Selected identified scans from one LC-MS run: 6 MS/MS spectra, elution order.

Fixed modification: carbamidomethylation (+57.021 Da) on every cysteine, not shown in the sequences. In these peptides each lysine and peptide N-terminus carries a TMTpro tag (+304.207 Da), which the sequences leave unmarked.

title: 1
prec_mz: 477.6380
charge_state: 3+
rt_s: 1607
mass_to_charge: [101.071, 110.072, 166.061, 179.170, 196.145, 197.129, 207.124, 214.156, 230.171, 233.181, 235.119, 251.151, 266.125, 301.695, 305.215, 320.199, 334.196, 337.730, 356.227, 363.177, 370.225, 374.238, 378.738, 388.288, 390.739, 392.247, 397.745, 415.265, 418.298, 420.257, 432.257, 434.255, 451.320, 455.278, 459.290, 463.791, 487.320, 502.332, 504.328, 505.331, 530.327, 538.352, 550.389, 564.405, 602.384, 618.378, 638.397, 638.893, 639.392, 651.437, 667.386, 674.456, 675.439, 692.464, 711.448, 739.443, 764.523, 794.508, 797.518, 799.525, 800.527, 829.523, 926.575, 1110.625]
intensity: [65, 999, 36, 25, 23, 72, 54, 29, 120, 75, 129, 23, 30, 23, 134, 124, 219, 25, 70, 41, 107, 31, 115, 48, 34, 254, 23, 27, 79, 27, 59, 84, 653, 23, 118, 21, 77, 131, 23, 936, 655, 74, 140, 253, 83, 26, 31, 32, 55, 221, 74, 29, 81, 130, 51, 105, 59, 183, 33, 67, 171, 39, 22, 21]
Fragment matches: y1 at 451.320 | y2 at 564.405 | y3 at 692.464 | y4 at 829.523 | y4²⁺ at 415.265 | y5 at 926.575 | y5²⁺ at 463.791 | b1 at 392.247 | b2 at 505.331 | b3 at 602.384 | b4 at 739.443 | b4²⁺ at 370.225 | b5²⁺ at 434.255 | y3-H2O at 674.456 | y3-NH3 at 675.439 | y5-NH3²⁺ at 455.278 | b2-H2O at 487.320 | a4 at 711.448 | int PH-CO at 207.124 | int PH at 235.119 | int HQ at 266.125 | int PHQ at 363.177 | imm Q at 101.071 | imm H at 110.072 | intact tag at 305.215
Top hit: SLPHQIK - confident, 99%
Mods: only the fixed ones | Mass error: +1.4 ppm | Backbone bonds with an ion: 6 of 6 | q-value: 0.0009 | Organism: Homo sapiens | Order taken from the database: none

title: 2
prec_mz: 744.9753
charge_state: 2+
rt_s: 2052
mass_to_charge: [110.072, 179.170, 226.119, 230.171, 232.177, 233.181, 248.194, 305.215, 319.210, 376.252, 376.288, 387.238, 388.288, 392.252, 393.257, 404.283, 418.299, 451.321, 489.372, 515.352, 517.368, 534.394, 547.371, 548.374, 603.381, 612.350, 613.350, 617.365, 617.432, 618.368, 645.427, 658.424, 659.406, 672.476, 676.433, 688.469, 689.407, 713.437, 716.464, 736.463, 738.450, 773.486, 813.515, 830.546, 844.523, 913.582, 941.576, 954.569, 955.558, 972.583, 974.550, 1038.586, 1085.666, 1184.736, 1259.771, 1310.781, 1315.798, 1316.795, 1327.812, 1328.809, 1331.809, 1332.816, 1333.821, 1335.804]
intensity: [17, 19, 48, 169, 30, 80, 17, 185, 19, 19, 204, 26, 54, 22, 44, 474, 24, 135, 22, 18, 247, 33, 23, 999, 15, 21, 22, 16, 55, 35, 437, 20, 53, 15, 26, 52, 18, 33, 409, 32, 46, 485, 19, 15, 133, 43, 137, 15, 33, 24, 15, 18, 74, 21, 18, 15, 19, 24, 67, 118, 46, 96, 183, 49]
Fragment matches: y1 at 451.321 | y2 at 548.374 | y3 at 676.433 | y4 at 773.486 | y5 at 844.523 | y6 at 972.583 | y7 at 1085.666 | b1 at 404.283 | b2 at 517.368 | b3 at 645.427 | b4 at 716.464 | b5 at 813.515 | b6 at 941.576 | y3-H2O at 658.424 | y3-NH3 at 659.406 | y6-NH3 at 955.558 | a1 at 376.288 | a2 at 489.372 | a3 at 617.432 | a4 at 688.469 | a6 at 913.582 | p-NH3²⁺ at 736.463 | int PQ at 226.119 | intact tag at 305.215
Top hit: VLQAPQPK - confident, 99%
Mods: only the fixed ones | Mass error: +2.7 ppm | Backbone bonds with an ion: 7 of 7 | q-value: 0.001 | Organism: Homo sapiens | Order taken from the database: none

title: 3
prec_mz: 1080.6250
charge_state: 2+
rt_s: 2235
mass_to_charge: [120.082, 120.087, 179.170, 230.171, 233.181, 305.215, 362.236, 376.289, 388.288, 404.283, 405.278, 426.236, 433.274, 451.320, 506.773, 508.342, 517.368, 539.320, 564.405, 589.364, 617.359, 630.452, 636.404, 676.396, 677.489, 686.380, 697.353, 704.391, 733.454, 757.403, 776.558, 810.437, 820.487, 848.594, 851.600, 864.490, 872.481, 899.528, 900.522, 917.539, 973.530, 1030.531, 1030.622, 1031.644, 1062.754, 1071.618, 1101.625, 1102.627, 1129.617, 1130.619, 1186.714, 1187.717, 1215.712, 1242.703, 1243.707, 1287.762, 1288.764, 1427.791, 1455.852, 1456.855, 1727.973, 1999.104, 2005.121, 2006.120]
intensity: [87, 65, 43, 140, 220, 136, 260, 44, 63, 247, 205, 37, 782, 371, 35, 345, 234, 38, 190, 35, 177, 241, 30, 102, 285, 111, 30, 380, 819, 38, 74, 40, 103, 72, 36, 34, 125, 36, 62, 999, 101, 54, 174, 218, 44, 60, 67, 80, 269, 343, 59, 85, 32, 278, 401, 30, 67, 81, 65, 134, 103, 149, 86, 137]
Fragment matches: y1 at 451.320 | y2 at 508.342 | y3 at 636.404 | y4 at 733.454 | y5 at 820.487 | y6 at 917.539 | y7 at 1030.622 | y9 at 1186.714 | y10 at 1287.762 | y12 at 1455.852 | b1 at 362.236 | b2 at 433.274 | b4 at 617.359 | b5 at 704.391 | b7 at 872.481 | b8 at 973.530 | b10 at 1129.617 | b11 at 1242.703 | y6-H2O at 899.528 | b5-H2O at 686.380 | a2 at 405.278 | a4 at 589.364 | a5 at 676.396 | a10 at 1101.625 | int PATGV at 426.236 | int PATGVL at 539.320 | intact tag at 305.215 | a10 iso1 at 1102.627 | b10 iso1 at 1130.619 | y9 iso1 at 1187.717 | b11 iso1 at 1243.707 | y10 iso1 at 1288.764 | y12 iso1 at 1456.855
Top hit: GAPSSPATGVLPSPQGK with an M+1 precursor - confident, 99%
Mods: only the fixed ones | Backbone bonds with an ion: 13 of 16 | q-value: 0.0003 | Organism: Homo sapiens | Order taken from the database: P3-S4, P6-A7, G9-V10

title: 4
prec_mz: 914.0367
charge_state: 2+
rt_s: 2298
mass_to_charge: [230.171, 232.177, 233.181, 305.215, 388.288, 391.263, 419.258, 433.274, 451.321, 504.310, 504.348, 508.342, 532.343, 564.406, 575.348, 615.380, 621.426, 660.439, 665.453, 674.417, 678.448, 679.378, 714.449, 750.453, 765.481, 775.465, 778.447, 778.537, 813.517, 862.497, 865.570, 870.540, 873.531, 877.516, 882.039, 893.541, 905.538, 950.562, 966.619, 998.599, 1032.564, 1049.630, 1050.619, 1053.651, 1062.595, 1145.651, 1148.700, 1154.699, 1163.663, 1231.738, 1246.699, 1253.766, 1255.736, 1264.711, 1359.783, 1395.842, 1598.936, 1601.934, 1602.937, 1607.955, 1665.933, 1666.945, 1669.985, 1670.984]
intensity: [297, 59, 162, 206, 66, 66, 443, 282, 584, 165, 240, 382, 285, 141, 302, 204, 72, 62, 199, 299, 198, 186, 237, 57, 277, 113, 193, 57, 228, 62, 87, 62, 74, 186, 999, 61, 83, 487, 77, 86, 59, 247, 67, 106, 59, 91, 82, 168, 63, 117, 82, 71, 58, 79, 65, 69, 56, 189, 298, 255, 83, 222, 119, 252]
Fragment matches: y1 at 451.321 | y2 at 508.342 | y3 at 621.426 | y4 at 678.448 | y5 at 765.481 | y6 at 893.541 | y7 at 950.562 | y8 at 1049.630 | y9 at 1148.700 | b1 at 419.258 | b2 at 532.343 | b3 at 679.378 | b4 at 778.447 | b5 at 877.516 | b7 at 1062.595 | y4-H2O at 660.439 | y10-CH4SO at 1231.738 | b3-CH4SO at 615.380 | b4-CH4SO at 714.449 | b5-CH4SO at 813.517 | b6-CH4SO at 870.540 | b7-CH4SO at 998.599 | b10-CH4SO at 1255.736 | a1 at 391.263 | a2 at 504.348 | a4 at 750.453 | p-CH4SO²⁺ at 882.039 | intact tag at 305.215
Top hit: NIM(+15.99)VVGQSGLGK - confident, 99%
Mods: oxidation on M3 | Mass error: +0.4 ppm | Backbone bonds with an ion: 11 of 11 | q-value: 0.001 | Order taken from the database: none

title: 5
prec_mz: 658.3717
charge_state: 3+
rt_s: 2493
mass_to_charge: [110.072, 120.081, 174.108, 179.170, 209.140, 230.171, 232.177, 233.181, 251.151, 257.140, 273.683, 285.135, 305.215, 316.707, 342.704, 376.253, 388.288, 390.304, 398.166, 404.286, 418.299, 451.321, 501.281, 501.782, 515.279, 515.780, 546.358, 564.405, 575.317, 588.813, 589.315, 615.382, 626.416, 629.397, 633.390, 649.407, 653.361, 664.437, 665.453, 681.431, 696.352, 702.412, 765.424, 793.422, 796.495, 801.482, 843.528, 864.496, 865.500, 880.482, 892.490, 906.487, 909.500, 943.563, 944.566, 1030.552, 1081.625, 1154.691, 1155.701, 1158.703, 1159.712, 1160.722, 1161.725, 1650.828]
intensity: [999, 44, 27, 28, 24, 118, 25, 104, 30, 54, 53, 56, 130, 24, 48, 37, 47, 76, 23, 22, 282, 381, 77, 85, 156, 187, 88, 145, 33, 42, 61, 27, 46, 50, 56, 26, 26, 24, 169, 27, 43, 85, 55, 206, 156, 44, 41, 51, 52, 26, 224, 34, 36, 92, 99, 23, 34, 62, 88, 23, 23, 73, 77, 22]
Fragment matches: y1 at 451.321 | y2 at 564.405 | y3 at 665.453 | y4 at 796.495 | y5 at 943.563 | b1 at 418.299 | b2 at 546.358 | b3 at 633.390 | b4 at 793.422 | b5 at 892.490 | b6²⁺ at 515.279 | b7²⁺ at 588.813 | b3-H2O at 615.382 | a1 at 390.304 | a4 at 765.424 | a5 at 864.496 | int HF-CO at 257.140 | int HF at 285.135 | imm H at 110.072 | imm F at 120.081 | intact tag at 305.215 | b6²⁺ iso1 at 515.780 | b7²⁺ iso1 at 589.315 | a5 iso1 at 865.500 | y5 iso1 at 944.566
Top hit: IQSCVHFMTLK with an M+1 precursor - confident, 99%
Mods: only the fixed ones | Backbone bonds with an ion: 10 of 10 | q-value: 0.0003 | Organism: Homo sapiens | Order taken from the database: none

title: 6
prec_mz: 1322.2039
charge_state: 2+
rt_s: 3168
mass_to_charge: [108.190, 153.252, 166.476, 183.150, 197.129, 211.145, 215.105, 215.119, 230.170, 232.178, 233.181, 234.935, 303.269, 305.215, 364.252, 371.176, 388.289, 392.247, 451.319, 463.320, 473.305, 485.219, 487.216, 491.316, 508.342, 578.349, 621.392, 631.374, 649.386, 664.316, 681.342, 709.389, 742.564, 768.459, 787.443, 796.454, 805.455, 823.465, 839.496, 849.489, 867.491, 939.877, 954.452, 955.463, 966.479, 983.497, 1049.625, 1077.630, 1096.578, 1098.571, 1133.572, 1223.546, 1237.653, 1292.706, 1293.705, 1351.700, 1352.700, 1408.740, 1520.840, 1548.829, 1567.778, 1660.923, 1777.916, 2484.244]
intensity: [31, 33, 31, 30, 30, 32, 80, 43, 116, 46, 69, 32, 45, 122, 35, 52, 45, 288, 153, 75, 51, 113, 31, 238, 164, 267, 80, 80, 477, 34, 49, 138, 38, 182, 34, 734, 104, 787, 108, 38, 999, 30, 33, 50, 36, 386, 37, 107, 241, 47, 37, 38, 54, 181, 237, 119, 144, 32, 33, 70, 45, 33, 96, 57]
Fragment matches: y1 at 451.319 | y2 at 508.342 | y4 at 823.465 | y5 at 983.497 | y6 at 1096.578 | y8 at 1292.706 | b1 at 392.247 | b2 at 491.316 | b3 at 578.349 | b4 at 649.386 | b5 at 796.454 | b6 at 867.491 | b8 at 1077.630 | b9 at 1237.653 | b10 at 1351.700 | b13 at 1660.923 | y3-NH3 at 709.389 | y4-H2O at 805.455 | b2-H2O at 473.305 | b4-H2O at 631.374 | a1 at 364.252 | a2 at 463.320 | a4 at 621.392 | a5 at 768.459 | a6 at 839.496 | int PI-CO at 183.150 | int PV at 197.129 | int PI at 211.145 | int PIC at 371.176 | int PICN at 485.219 | int PICNPV at 681.342 | intact tag at 305.215 | y8 iso1 at 1293.705 | b10 iso1 at 1352.700
Top hit: SVSAFAPICNPVLCPW(+31.99)GK - probable, 90%
Mods: dioxidation on W16 | Mass error: +3.3 ppm | Backbone bonds with an ion: 14 of 17 | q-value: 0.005 | Organism: Homo sapiens | Order taken from the database: P7-I8, P11-V12, P15-W16

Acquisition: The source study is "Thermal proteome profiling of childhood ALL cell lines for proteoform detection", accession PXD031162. Sample organism: Homo sapiens. Thermal proteome profiling of 20 childhood B cell precursor acute lymphoblastic leukemia cell lines was used to detect functional proteoform groups from peptide melting curves and to link proteoform thermal stability to drug sensitivity. Each TMTpro 16-plex set combines eight heating temperatures (41–63 °C) of two cell lines and was deeply fractionated by HiRIEF before LC-MS/MS. The sample: material: cells; health: childhood B cell precursor acute lymphoblastic leukemia; extract: soluble protein after heat treatment; fraction: 57. The peptides result from digestion with trypsin. Spectra were recorded on Q Exactive HF using HCD fragmentation.